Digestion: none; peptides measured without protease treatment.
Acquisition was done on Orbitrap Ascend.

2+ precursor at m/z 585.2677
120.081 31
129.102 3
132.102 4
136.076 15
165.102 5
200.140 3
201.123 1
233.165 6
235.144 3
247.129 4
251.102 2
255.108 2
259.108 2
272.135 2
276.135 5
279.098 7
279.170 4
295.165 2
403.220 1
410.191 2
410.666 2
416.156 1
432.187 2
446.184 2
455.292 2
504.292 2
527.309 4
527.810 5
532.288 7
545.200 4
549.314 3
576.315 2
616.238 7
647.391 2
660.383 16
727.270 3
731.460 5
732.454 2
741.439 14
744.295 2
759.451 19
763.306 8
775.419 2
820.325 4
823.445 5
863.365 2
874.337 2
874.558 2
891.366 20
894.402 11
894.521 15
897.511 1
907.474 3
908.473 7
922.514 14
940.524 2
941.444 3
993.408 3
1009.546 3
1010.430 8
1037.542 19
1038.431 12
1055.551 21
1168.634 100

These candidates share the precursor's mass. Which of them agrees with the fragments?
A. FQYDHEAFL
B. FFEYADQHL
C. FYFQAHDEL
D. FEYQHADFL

Answer A: FQYDHEAFL. The b and y ion matches total 9 for A, 2 for B, 2 for C and 5 for D.

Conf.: 98%
Fragment assignments: immonium F = 120.081 | b7 = 891.366 | immonium Y = 136.076 | b8 = 1038.431 | y7 = 894.402 | a8 = 1010.430 | b2 = 276.135 | y2 = 279.170 | int. YDHE = 545.200 | y1 = 132.102 | b6 = 820.325 | b7-NH3 = 874.337 | b6++ = 410.666 | b2-NH3 = 259.108 | b7++ = 446.184 | a7 = 863.365 | int. YDH = 416.156